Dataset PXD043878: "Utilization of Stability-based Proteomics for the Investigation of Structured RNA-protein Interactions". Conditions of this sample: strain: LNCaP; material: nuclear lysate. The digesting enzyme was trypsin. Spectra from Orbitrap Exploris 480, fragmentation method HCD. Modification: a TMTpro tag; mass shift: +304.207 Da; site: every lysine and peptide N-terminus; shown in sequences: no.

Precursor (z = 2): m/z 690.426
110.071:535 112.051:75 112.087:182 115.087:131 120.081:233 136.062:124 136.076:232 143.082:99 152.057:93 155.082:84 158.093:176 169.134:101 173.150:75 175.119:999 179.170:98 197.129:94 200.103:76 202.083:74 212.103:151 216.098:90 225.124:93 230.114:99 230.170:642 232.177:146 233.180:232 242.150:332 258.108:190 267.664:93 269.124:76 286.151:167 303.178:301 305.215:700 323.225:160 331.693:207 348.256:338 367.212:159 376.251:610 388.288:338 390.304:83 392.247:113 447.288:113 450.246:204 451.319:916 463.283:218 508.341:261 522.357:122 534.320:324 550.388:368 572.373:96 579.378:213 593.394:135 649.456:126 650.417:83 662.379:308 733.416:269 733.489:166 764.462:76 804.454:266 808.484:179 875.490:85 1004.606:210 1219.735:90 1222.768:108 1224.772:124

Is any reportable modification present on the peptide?
No.

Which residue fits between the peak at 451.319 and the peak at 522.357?
Here the gap is 71.038, a match for alanine (A) with its residue mass of 71.037.

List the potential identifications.
#1 APVSQAAK (0.99)

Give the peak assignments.
tag ion at 305.215; a1 at 348.256; b1 at 376.251; y1 at 451.319; y2 at 522.357; b3 at 572.373; y3 at 593.394; y5 at 808.484; y7 at 1004.606

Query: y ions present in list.
y1, y2, y3, y5 and y7.

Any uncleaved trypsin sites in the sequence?
No, none.